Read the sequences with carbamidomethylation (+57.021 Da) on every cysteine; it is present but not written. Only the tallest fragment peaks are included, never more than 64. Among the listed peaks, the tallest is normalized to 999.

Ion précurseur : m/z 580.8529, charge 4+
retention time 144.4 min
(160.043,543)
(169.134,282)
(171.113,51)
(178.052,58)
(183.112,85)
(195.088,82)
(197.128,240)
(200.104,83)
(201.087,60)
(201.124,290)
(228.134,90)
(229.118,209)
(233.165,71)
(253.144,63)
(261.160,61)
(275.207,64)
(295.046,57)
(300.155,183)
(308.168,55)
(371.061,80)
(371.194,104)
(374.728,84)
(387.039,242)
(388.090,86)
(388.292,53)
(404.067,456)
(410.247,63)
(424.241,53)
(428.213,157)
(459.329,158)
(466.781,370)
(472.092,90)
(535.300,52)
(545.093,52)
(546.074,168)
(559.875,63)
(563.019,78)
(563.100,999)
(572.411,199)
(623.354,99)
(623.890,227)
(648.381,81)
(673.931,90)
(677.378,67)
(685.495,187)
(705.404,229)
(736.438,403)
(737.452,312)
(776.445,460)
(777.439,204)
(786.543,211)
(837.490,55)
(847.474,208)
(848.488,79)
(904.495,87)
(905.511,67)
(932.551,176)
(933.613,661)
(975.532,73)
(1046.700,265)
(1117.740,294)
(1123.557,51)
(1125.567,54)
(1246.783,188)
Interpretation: GAVGHLLGAAGAVEAIFTILALKK
Estimated confidence: high
Alternatives: none close
Calculated mass: 2319.3678 Da
Error: +6.3 ppm
From protein: beta-ketoacyl-[acyl-carrier-protein] synthase I (NEMVEDRAFT_v1g117182, A7SG79)
Location: 337-360
Fragment ions:
(160.043,543) unassigned
(169.134,282) unassigned
(171.113,51) unassigned
(178.052,58) unassigned
(183.112,85) unassigned
(195.088,82) unassigned
(197.128,240) unassigned
(200.104,83) int. GAA
(201.087,60) unassigned
(201.124,290) unassigned
(228.134,90) b3
(229.118,209) unassigned
(233.165,71) unassigned
(253.144,63) unassigned
(261.160,61) unassigned
(275.207,64) y2
(295.046,57) unassigned
(300.155,183) int. AVE
(308.168,55) unassigned
(371.061,80) unassigned
(371.194,104) int. AVEA
(374.728,84) unassigned
(387.039,242) unassigned
(388.090,86) unassigned
(388.292,53) y3
(404.067,456) unassigned
(410.247,63) unassigned
(424.241,53) b10 2+
(428.213,157) unassigned
(459.329,158) y4
(466.781,370) unassigned
(472.092,90) unassigned
(535.300,52) b6
(545.093,52) unassigned
(546.074,168) unassigned
(559.875,63) unassigned
(563.019,78) unassigned
(563.100,999) unassigned
(572.411,199) y5
(623.354,99) unassigned
(623.890,227) y11 2+
(648.381,81) b7
(673.931,90) unassigned
(677.378,67) unassigned
(685.495,187) y6
(705.404,229) b8
(736.438,403) unassigned
(737.452,312) y14 2+
(776.445,460) b9
(777.439,204) unassigned
(786.543,211) y7
(837.490,55) unassigned
(847.474,208) b10
(848.488,79) unassigned
(904.495,87) b11
(905.511,67) unassigned
(932.551,176) unassigned
(933.613,661) y8
(975.532,73) b12
(1046.700,265) y9
(1117.740,294) y10
(1123.557,51) unassigned
(1125.567,54) unassigned
(1246.783,188) y11

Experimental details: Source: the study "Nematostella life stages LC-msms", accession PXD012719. Derived from Nematostella vectensis. Digest: trypsin. For these measurements the instrument was Q Exactive and fragmentation was done by HCD.